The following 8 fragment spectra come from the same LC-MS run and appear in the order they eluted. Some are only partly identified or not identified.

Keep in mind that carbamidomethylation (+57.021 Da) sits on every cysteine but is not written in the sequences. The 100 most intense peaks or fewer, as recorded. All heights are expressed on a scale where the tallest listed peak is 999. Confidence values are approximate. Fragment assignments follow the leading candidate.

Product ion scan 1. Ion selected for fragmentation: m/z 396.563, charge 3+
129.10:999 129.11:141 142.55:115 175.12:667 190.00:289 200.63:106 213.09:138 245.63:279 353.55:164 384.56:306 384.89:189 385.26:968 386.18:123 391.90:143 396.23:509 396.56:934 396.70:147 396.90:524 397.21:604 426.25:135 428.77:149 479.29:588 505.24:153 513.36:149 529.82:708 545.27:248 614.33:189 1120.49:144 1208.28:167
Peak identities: 175.12 = y1 | 385.26 = y3 | 513.36 = y4 | 428.77 = y7(2+) | 479.29 = y8(2+) | 529.82 = y9(2+) | 353.55 = y9(3+) | 213.09 = b2-H2O | 396.56 = p(3+) | 396.90 = p(3+) iso1
Shortlist:
1. (ac)-STTTNKKPIR | 0.98

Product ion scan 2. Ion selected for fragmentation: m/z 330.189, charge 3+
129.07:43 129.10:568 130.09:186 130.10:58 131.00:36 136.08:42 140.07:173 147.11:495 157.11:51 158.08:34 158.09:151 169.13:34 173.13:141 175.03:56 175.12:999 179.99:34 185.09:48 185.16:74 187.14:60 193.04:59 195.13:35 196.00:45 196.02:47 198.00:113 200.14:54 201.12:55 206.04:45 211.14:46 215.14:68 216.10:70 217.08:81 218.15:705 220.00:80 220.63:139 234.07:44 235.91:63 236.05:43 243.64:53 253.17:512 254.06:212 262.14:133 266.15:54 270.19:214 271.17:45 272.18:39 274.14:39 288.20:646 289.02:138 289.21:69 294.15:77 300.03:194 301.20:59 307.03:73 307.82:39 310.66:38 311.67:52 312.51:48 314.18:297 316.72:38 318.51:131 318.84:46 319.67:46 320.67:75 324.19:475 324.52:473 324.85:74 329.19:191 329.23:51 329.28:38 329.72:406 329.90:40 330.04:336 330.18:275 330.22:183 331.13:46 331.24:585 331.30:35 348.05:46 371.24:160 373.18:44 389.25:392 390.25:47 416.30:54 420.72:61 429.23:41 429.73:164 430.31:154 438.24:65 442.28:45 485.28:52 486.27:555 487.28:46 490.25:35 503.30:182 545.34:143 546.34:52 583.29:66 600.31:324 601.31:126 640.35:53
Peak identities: 175.12 = y1 | 288.20 = y2 | 389.25 = y3 | 195.13 = y3(2+) | 503.30 = y4 | 438.24 = y7(2+) | 270.19 = b2 | 371.24 = b3 | 486.27 = b4 | 243.64 = b4(2+) | 600.31 = b5 | 157.11 = y1-H2O | 158.09 = y1-NH3 | 271.17 = y2-NH3 | 485.28 = y4-H2O | 429.23 = y7-H2O(2+) | 429.73 = y7-NH3(2+) | 253.17 = b2-NH3 | 583.29 = b5-NH3 | 324.19 = p-H2O(3+) | 324.52 = p-NH3(3+) | 187.14 = int(TI-CO) | 215.14 = int(TI) | 216.10 = int(NT) | 217.08 = int(TD) | 373.18 = int(RTD) | 289.21 = y2 iso1 | 324.85 = p-NH3(3+) iso1 | 390.25 = y3 iso1 | 601.31 = b5 iso1
Shortlist:
1. LRTDNTIR | 0.99

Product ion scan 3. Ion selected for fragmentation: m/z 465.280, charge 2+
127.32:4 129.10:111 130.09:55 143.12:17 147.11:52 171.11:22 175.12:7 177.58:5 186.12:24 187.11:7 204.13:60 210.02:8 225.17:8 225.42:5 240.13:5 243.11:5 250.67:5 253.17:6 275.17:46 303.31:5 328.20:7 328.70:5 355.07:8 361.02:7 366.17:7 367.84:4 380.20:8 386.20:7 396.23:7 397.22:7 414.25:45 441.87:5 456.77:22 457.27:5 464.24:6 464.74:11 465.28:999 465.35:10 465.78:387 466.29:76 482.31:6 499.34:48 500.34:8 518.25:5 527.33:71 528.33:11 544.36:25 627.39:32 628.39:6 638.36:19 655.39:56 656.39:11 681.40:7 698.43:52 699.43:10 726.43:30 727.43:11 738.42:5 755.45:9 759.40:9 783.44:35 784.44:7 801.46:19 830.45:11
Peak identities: 147.11 = y1 | 204.13 = y2 | 275.17 = y3 | 414.25 = b4 | 527.33 = b5 | 655.39 = b6 | 328.20 = b6(2+) | 726.43 = b7 | 783.44 = b8 | 129.10 = y1-H2O | 130.09 = y1-NH3 | 186.12 = y2-H2O | 187.11 = y2-NH3 | 386.20 = y4-NH3 | 253.17 = b2-NH3 | 396.23 = b4-H2O | 397.22 = b4-NH3 | 638.36 = b6-NH3 | 499.34 = a5 | 627.39 = a6 | 698.43 = a7 | 755.45 = a8 | 456.77 = p-NH3(2+) | 465.28 = p(2+) | 143.12 = int(LG-CO) | 171.11 = int(LG) | 328.70 = b6(2+) iso1 | 457.27 = p-NH3(2+) iso1 | 465.78 = p(2+) iso1 | 466.29 = p(2+) iso2 | 500.34 = a5 iso1 | 528.33 = b5 iso1 | 628.39 = a6 iso1 | 656.39 = b6 iso1 | 727.43 = b7 iso1 | 784.44 = b8 iso1
Shortlist:
1. RLGSIQAGK | 0.80

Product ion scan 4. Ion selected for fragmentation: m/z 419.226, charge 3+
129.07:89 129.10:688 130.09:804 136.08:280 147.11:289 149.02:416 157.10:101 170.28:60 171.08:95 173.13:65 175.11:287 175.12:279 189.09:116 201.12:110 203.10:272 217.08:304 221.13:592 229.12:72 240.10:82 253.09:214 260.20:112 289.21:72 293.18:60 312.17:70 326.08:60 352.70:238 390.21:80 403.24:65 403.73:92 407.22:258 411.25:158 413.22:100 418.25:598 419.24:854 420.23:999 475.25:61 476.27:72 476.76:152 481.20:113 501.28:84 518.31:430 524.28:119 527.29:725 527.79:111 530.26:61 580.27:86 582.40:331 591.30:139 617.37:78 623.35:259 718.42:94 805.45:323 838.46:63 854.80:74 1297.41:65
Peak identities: 147.11 = y1 | 518.31 = y4 | 617.37 = y5 | 718.42 = y6 | 805.45 = y7 | 403.24 = y7(2+) | 476.76 = y8(2+) | 527.29 = y9(2+) | 203.10 = b2 | 129.10 = y1-H2O | 130.09 = y1-NH3 | 501.28 = y4-NH3 | 175.11 = a2 | 413.22 = p-H2O(3+) | 527.79 = y9(2+) iso1
Shortlist:
1. TTTFSTVNTRK | 0.99

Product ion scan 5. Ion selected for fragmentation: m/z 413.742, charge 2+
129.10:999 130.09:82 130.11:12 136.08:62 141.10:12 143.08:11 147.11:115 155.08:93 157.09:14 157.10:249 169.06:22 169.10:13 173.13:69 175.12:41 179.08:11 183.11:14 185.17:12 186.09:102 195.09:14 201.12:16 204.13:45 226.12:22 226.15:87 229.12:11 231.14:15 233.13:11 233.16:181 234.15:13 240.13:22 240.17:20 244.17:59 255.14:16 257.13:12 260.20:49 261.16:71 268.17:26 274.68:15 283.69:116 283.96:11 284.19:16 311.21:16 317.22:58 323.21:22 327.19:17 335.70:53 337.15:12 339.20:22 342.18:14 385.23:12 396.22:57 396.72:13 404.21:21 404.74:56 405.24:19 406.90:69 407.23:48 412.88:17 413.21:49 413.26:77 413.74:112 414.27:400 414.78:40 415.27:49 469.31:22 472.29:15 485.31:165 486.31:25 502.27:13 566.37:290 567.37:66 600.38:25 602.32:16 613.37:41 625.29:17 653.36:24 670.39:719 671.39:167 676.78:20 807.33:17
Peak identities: 147.11 = y1 | 260.20 = y2 | 317.22 = y3 | 485.31 = y5 | 613.37 = y6 | 670.39 = y7 | 335.70 = y7(2+) | 157.10 = b2 | 342.18 = b4 | 130.09 = y1-NH3 | 653.36 = y7-NH3 | 327.19 = y7-NH3(2+) | 129.10 = a2 | 404.74 = p-H2O(2+) | 413.74 = p(2+) | 141.10 = int(AP-CO) | 155.08 = int(PG) | 169.10 = int(AP) | 186.09 = int(GQ) | 226.12 = int(APG) | 257.13 = int(GQA) | 268.17 = int(PGL) | 339.20 = int(APGL) | 130.11 = a2 iso1 | 405.24 = p-H2O(2+) iso1 | 486.31 = y5 iso1 | 671.39 = y7 iso1
Shortlist:
1. GVGQAPGLK | 0.95

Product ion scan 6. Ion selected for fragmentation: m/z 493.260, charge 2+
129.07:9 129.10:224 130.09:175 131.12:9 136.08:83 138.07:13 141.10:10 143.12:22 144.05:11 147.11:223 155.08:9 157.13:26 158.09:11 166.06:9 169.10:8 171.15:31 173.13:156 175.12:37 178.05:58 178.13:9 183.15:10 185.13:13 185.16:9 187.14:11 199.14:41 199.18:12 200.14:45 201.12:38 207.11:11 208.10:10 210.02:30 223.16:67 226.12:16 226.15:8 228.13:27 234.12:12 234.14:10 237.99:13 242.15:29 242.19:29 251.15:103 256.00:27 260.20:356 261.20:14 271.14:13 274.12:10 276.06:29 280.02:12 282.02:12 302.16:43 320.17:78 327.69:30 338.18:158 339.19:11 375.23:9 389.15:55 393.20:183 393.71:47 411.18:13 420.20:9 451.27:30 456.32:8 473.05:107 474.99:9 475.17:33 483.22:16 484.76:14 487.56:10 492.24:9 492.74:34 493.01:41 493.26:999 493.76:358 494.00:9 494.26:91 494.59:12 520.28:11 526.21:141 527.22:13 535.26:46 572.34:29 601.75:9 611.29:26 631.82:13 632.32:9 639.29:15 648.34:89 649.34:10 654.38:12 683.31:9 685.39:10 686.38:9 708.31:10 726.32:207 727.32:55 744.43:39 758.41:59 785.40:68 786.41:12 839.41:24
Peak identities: 147.11 = y1 | 260.20 = y2 | 535.26 = y4 | 648.34 = y5 | 785.40 = y6 | 393.20 = y6(2+) | 201.12 = b2 | 338.18 = b3 | 451.27 = b4 | 611.29 = b5 | 726.32 = b6 | 839.41 = b7 | 420.20 = b7(2+) | 129.10 = y1-H2O | 130.09 = y1-NH3 | 242.19 = y2-H2O | 320.17 = b3-H2O | 708.31 = b6-H2O | 173.13 = a2 | 493.26 = p(2+) | 223.16 = int(LH-CO) | 251.15 = int(LH) | 274.12 = int(LC) | 276.06 = int(CD) | 389.15 = int(LCD) | 411.18 = int(HLC) | 526.21 = int(HLCD) | 261.20 = y2 iso1 | 339.19 = b3 iso1 | 393.71 = y6(2+) iso1 | 493.76 = p(2+) iso1 | 494.26 = p(2+) iso2 | 649.34 = y5 iso1 | 727.32 = b6 iso1
Shortlist:
1. SLHLCDIK | 0.99

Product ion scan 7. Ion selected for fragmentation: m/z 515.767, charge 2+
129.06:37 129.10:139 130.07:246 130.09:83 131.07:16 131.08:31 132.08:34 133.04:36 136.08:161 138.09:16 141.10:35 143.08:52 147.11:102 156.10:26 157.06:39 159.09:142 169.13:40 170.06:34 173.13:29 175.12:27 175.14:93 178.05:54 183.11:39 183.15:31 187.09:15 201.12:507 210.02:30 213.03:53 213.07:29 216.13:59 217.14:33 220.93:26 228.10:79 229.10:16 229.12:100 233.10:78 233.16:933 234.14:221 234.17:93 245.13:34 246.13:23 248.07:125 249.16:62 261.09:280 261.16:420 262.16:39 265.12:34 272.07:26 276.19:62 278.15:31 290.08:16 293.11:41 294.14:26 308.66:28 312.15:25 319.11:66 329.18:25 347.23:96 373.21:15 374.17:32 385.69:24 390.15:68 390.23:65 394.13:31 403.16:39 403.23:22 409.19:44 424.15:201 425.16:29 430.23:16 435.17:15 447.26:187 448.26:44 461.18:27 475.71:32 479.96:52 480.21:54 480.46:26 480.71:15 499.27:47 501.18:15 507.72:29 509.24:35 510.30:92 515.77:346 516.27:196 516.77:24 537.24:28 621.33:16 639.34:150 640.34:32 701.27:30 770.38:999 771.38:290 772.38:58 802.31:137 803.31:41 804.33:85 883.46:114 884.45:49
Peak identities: 147.11 = y1 | 234.14 = y2 | 347.23 = y3 | 510.30 = y4 | 639.34 = y5 | 770.38 = y6 | 385.69 = y6(2+) | 883.46 = y7 | 261.16 = b2 | 129.10 = y1-H2O | 130.09 = y1-NH3 | 216.13 = y2-H2O | 621.33 = y5-H2O | 233.16 = a2 | 515.77 = p(2+) | 173.13 = int(IS-CO) | 183.11 = int(IS-H2O) | 201.12 = int(IS) | 217.14 = int(LM-CO) | 233.10 = int(ME-CO) | 245.13 = int(LM) | 261.09 = int(ME) | 265.12 = int(EY-CO) | 293.11 = int(EY) | 374.17 = int(LME) | 424.15 = int(MEY) | 537.24 = int(LMEY) | 136.08 = immonium Y | 234.17 = a2 iso1 | 262.16 = b2 iso1 | 425.16 = int(MEY) iso1 | 516.27 = p(2+) iso1 | 516.77 = p(2+) iso2 | 640.34 = y5 iso1 | 771.38 = y6 iso1 | 772.38 = y6 iso2 | 884.45 = y7 iso1
Shortlist:
1. FLMEYISK | 0.99

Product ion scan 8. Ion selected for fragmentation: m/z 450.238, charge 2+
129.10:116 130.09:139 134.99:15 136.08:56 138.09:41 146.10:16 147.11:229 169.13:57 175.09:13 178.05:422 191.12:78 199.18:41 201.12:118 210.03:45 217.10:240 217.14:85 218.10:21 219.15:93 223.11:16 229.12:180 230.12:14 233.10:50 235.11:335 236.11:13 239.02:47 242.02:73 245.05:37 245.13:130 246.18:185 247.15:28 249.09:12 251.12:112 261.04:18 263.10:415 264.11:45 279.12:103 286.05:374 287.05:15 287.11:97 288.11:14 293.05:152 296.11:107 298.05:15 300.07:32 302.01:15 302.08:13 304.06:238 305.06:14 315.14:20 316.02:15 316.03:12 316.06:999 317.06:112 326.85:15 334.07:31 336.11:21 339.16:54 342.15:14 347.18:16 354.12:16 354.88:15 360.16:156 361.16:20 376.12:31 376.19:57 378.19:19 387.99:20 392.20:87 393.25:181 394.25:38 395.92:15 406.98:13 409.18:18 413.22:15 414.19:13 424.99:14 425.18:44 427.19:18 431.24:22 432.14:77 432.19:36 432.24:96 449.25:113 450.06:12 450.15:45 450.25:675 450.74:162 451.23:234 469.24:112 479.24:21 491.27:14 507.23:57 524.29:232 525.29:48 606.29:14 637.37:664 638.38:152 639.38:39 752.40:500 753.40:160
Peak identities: 147.11 = y1 | 246.18 = y2 | 393.25 = y3 | 524.29 = y4 | 637.37 = y5 | 752.40 = y6 | 263.10 = b2 | 376.19 = b3 | 507.23 = b4 | 129.10 = y1-H2O | 130.09 = y1-NH3 | 235.11 = a2 | 479.24 = a4 | 360.16 = int(DLM) | 378.19 = int(MFV) | 392.20 = int(LMF) | 491.27 = int(LMFV) | 236.11 = a2 iso1 | 264.11 = b2 iso1 | 361.16 = int(DLM) iso1 | 394.25 = y3 iso1 | 525.29 = y4 iso1 | 638.38 = y5 iso1 | 639.38 = y5 iso2 | 753.40 = y6 iso1
Shortlist:
1. FDLMFVK | 0.99

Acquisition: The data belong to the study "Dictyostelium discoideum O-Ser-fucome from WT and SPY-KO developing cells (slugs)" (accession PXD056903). Species sampled: Dictyostelium discoideum. Anti-FOS antibody bead immunoprecipitation from CHAPS lysate, elution with methylfucoside in urea, reduction, alkylation, LysC/trypsin digestion, C18 cleanup; nanoLC 75 min gradient, Q Exactive Plus, stepped HCD, top 20. Sample details: strain: AX3; genotype: wild type; treatment: immunoprecipitation with anti-O-Ser-fucose antibody; extract: anti-FOS immunoprecipitate. Protein cleavage by trypsin. Instrument: Q Exactive Plus (fragmentation by HCD).